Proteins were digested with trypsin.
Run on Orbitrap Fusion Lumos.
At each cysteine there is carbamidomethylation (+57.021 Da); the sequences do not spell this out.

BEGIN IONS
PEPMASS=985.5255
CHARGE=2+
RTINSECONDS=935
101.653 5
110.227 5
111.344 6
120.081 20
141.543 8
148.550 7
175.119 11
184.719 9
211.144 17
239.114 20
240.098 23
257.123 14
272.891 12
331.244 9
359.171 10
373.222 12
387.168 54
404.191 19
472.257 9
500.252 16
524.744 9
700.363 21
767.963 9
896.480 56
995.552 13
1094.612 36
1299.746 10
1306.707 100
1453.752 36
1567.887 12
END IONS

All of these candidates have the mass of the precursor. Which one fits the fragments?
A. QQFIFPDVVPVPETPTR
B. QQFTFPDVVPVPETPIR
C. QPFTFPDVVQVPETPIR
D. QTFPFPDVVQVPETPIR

QQFIFPDVVPVPETPTR, candidate A.

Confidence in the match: secure
Peak annotations: 1306.707 = y12 | 896.480 = y8 | 387.168 = b3-NH3 | 1453.752 = y13 | 1094.612 = y10 | 240.098 = b2-NH3 | 700.363 = y6 | 239.114 = b2-H2O | 120.081 = imm F | 404.191 = b3 | 500.252 = b4-NH3 | 257.123 = b2 | 995.552 = y9 | 373.222 = y3 | 175.119 = y1